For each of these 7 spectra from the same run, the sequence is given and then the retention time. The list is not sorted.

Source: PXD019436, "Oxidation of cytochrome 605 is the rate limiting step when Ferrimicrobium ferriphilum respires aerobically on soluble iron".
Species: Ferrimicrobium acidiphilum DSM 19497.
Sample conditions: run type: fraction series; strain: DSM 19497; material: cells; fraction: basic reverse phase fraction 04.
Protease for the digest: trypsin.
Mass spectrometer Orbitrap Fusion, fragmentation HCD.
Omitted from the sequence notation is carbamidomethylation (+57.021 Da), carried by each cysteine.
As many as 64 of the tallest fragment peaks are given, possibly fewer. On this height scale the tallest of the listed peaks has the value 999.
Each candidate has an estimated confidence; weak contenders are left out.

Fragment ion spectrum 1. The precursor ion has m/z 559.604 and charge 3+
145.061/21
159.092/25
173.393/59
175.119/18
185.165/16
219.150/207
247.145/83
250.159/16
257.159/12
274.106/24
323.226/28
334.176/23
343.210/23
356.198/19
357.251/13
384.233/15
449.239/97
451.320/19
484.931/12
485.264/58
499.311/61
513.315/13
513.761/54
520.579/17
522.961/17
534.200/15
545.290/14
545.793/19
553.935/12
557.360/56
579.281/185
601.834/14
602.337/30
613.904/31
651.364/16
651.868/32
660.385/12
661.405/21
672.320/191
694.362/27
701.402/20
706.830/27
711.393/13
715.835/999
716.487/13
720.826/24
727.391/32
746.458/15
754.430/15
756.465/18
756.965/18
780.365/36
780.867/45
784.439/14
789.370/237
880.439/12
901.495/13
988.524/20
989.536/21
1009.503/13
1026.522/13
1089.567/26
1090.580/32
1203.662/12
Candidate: VFSWMEWPDRPAR
ID confidence: 99%
Peak annotations:
159.092	imm. W
175.119	y1
219.150	a2
247.145	b2
250.159	y4++
334.176	b3
343.210	y3
356.198	y6++
449.239	y7++
499.311	y4
513.761	y8++
534.200	internal SWME
553.935	precursor-NH3+++
579.281	y9++
672.320	y10++
694.362	y6-NH3
706.830	y11-H2O++
711.393	y6
715.835	y11++
780.365	y12-H2O++
780.867	y12-H2O++ iso1
789.370	y12++
880.439	y7-NH3
1026.522	y8
Probable co-eluting peptide: SGEVVLTSFLM(ox)HPLK [z=3] - b2 145.061, b3 274.106, y3 357.251, y6 754.430, y7 901.495, y8 988.524
Recorded at 38.4 min

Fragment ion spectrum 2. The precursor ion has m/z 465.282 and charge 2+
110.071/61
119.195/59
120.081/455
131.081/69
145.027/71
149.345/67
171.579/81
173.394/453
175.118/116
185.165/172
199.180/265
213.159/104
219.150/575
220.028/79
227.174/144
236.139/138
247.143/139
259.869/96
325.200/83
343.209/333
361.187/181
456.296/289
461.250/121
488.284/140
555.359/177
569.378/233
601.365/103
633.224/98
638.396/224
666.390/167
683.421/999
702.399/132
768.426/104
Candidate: FVNLLPAR
ID confidence: 99%
Peak annotations:
120.081	imm. F
175.118	y1
199.180	internal LL-CO
219.150	a2
227.174	internal LL
247.143	b2
325.200	y3-H2O
343.209	y3
361.187	b3
456.296	y4
569.378	y5
666.390	b6-H2O
683.421	y6
Recorded at 33.7 min

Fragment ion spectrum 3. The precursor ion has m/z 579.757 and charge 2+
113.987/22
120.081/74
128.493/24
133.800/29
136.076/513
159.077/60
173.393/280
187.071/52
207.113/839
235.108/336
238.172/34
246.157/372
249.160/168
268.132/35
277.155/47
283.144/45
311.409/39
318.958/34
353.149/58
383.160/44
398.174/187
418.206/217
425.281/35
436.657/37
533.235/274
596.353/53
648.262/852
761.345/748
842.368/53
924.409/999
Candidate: SFYLDDGDAR
ID confidence: 99%
Peak annotations:
120.081	imm. F
136.076	imm. Y
159.077	internal DA-CO
187.071	internal DA
207.113	a2
235.108	b2
246.157	y2
249.160	internal YL-CO
277.155	internal YL
398.174	b3
418.206	y4
533.235	y5
648.262	y6
761.345	y7
924.409	y8
Recorded at 29.1 min

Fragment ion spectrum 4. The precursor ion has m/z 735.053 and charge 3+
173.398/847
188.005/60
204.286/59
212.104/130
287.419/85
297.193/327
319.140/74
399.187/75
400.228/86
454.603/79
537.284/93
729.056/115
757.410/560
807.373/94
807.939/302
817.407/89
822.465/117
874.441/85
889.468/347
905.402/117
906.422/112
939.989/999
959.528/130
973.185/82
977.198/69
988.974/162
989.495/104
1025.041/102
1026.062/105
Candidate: GPGITYTPINMVHATLHPGAR
ID confidence: 99%
Peak annotations:
212.104	b3
400.228	y4
537.284	y5
729.056	precursor-H2O+++
757.410	y14++
807.939	y15++
822.465	y8
889.468	y16++
939.989	y17++
959.528	y9
1025.041	y19++
Recorded at 34.3 min

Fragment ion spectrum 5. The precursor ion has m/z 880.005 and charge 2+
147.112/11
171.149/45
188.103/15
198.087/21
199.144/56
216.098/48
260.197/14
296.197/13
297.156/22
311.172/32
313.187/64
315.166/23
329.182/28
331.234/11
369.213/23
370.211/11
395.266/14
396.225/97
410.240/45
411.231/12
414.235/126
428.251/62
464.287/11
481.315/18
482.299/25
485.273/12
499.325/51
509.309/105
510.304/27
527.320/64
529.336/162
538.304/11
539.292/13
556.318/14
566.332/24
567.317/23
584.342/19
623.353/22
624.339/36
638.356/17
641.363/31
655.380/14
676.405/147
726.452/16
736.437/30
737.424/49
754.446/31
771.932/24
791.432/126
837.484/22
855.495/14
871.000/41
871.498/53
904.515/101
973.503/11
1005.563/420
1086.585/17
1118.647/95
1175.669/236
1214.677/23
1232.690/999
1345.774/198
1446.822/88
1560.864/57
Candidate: VVNTLGGITIDFPTALK
ID confidence: 99%
Peak annotations:
147.112	y1
171.149	a2
188.103	internal NT-CO
198.087	internal NT-H2O
199.144	b2
216.098	internal NT
260.197	y2
297.156	internal VNT-H2O
311.172	internal NTL-H2O
313.187	b3
315.166	internal VNT
329.182	internal NTL
331.234	y3
396.225	b4-H2O
414.235	b4
428.251	internal VNTL
499.325	a5
509.309	b5-H2O
527.320	b5
529.336	y5
566.332	b6-H2O
567.317	b6-NH3
584.342	b6
623.353	b7-H2O
624.339	b7-NH3
641.363	b7
676.405	y6
726.452	a8
736.437	b8-H2O
737.424	b8-NH3
754.446	b8
771.932	y15-H2O++
791.432	y7
837.484	b9-H2O
855.495	b9
871.000	precursor-H2O++
871.498	precursor-NH3++
904.515	y8
1005.563	y9
1118.647	y10
1175.669	y11
1214.677	y12-H2O
1232.690	y12
1345.774	y13
1446.822	y14
1560.864	y15
Recorded at 43.3 min

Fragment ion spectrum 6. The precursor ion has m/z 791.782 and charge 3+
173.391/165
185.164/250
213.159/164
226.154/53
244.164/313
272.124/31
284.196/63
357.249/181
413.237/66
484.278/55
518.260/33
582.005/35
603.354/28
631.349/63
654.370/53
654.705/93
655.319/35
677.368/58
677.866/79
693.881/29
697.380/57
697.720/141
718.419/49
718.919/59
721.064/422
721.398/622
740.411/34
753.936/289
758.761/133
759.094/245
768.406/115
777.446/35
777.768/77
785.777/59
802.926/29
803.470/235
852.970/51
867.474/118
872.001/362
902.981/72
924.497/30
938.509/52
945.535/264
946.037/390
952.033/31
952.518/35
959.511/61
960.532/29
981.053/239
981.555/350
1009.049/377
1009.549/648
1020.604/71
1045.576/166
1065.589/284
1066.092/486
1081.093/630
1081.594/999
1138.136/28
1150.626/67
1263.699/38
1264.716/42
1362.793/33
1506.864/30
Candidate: VIAEAFHVATTGRPGPVVVDLPK
ID confidence: 99%
Peak annotations:
185.164	a2
213.159	b2
226.154	y2-H2O
244.164	y2
272.124	internal AEA
284.196	b3
357.249	y3
413.237	b4
484.278	b5
603.354	a6
631.349	b6
677.368	b13++
677.866	b13++ iso1
697.380	y20+++
718.419	y14++
718.919	y14++ iso1
721.064	y21+++
721.398	y21+++ iso1
740.411	a7
753.936	y15++
758.761	y22+++
759.094	y22+++ iso1
768.406	b7
785.777	precursor-H2O+++
802.926	b16++
803.470	y16++
867.474	b8
872.001	y17++
938.509	b9
945.535	y18++
946.037	y18++ iso1
981.053	y19++
981.555	y19++ iso1
1009.049	b20++
1009.549	b20++ iso1
1020.604	y10
1045.576	y20++
1065.589	b21++
1066.092	b21++ iso1
1081.093	y21++
1081.594	y21++ iso1
1506.864	y15
Recorded at 34.6 min

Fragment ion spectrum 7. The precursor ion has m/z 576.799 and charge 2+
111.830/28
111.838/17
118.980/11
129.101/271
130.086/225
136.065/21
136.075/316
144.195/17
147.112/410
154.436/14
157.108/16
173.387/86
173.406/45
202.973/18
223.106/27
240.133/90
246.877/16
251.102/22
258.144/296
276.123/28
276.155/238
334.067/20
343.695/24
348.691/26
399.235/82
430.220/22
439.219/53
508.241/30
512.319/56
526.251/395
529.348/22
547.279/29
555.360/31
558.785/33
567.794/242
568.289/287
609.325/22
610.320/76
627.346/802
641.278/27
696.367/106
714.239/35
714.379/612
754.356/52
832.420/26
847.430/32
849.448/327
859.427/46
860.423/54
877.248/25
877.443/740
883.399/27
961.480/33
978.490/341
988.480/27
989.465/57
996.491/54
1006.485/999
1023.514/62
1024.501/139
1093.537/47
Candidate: RIELDSYEK
ID confidence: 99%
Peak annotations:
129.101	y1-H2O
130.086	y1-NH3
136.075	imm. Y
147.112	y1
223.106	internal SY-CO
251.102	internal SY
258.144	y2-H2O
276.155	y2
348.691	b6-H2O++
399.235	b3
430.220	b7-H2O++
439.219	y3
508.241	y4-H2O
512.319	b4
526.251	y4
567.794	precursor-H2O++
568.289	precursor-NH3++
610.320	b5-NH3
627.346	b5
641.278	y5
696.367	b6-H2O
714.379	b6
754.356	y6
849.448	a7
859.427	b7-H2O
860.423	b7-NH3
877.443	b7
883.399	y7
978.490	a8
988.480	b8-H2O
989.465	b8-NH3
996.491	y8
1006.485	b8
Recorded at 24.3 min